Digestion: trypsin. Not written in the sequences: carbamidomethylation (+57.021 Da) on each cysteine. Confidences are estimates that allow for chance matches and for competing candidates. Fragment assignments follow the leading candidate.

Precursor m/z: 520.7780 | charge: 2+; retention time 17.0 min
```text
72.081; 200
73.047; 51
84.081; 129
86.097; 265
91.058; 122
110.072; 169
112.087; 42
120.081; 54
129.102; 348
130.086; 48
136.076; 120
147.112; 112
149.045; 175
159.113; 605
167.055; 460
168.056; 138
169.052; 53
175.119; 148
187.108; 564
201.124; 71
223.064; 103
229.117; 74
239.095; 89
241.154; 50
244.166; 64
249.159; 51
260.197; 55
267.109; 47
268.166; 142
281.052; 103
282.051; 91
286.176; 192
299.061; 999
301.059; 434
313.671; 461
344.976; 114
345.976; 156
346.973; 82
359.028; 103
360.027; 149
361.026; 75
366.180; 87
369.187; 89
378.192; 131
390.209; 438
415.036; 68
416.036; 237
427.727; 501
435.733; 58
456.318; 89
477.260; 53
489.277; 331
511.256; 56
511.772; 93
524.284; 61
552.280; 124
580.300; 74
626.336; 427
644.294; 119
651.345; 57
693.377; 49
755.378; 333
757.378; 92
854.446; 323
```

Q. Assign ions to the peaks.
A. 175.119 is y(1), 390.209 is y(4), 489.277 is y(5), 626.336 is y(6), 313.671 is y(6)(2+), 755.378 is y(7), 378.192 is y(7)(2+), 854.446 is y(8), 427.727 is y(8)(2+), 477.260 is y(9)(2+), 187.108 is b(2), 286.176 is b(3), 552.280 is b(5), 651.345 is b(6), 369.187 is y(7)-H2O(2+), 268.166 is b(3)-H2O, 159.113 is a(2), 524.284 is a(5), 511.772 is p-H2O(2+), 201.124 is int. VE-CO, 229.117 is int. VE, 267.109 is int. EH, 366.180 is int. VEH, 72.081 is V immonium, 110.072 is H immonium, 112.087 is R-NH3 immonium

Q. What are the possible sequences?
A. SVVEHVGTGR
Probability: 0.99

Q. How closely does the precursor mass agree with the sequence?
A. We calculate m/z 520.7778, so the error is +0.4 ppm.